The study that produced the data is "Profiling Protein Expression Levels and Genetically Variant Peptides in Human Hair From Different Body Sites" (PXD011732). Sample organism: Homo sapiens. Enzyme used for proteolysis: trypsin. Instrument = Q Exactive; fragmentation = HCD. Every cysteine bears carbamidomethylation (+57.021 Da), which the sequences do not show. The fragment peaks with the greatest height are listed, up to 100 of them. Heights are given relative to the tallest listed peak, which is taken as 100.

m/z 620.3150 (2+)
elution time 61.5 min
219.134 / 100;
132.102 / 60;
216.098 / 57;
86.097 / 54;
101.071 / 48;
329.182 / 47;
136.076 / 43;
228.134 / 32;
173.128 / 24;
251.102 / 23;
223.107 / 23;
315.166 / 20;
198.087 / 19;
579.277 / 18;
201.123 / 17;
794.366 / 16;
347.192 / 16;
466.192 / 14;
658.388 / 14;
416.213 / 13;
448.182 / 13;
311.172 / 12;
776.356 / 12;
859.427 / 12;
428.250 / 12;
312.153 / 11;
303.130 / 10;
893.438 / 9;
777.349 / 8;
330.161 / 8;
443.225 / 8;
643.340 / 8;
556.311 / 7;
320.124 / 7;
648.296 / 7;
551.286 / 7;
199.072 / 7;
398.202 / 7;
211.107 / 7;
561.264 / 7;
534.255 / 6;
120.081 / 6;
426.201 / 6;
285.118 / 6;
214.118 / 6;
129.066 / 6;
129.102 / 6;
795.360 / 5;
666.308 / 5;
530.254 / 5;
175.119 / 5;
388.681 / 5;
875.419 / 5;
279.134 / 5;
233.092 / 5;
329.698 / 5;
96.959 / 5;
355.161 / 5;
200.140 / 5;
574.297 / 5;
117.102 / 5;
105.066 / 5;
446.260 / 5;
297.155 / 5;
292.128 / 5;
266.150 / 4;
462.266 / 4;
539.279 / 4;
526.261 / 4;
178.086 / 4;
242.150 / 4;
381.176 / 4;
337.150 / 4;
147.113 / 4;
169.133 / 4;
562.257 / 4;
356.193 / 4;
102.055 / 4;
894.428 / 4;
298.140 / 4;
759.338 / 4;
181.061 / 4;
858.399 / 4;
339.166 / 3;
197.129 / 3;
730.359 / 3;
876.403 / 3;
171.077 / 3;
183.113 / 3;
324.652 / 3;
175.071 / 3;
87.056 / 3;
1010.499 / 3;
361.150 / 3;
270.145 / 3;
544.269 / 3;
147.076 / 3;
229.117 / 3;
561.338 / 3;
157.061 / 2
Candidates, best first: {"YSSQLSQVQSL": 0.99}
Elemental formula: C53H86N14O20 | Theoretical neutral mass: 1238.6143 Da | Error: +0.9 ppm | Cleavages seen: 8 of 10 | Specificity: one end was not made by the enzyme
Ion assignments: L/I immonium at 86.097, Q immonium at 101.071, y1 at 132.102, Y immonium at 136.076, internal-SS-CO at 147.076, internal-SS-H2O at 157.061, internal-SS at 175.071, internal-SQ-H2O at 198.087, internal-QV-CO at 200.140, y2-H2O at 201.123, internal-SQ at 216.098, y2 at 219.134, a2 at 223.107, internal-QV at 228.134, b2-H2O at 233.092, internal-QL at 242.150, b2 at 251.102, internal-SSQ-H2O at 285.118, internal-SQV-H2O at 297.155, internal-SSQ at 303.130, internal-SQV at 315.166, b3-H2O at 320.124, y3-H2O at 329.182, y3 at 347.192, internal-QVQ at 356.193, internal-SSQL at 416.213, y4-H2O at 428.250, internal-SQVQ at 443.225, y4 at 446.260, b4-H2O at 448.182, b4 at 466.192, a5 at 551.286, y5-H2O at 556.311, b5-H2O at 561.264, b5 at 579.277, y6-H2O at 643.340, b6-H2O at 648.296, b6 at 666.308, b7-H2O at 776.356, b7 at 794.366, b8-H2O at 875.419, b8-NH3 at 876.403, b8 at 893.438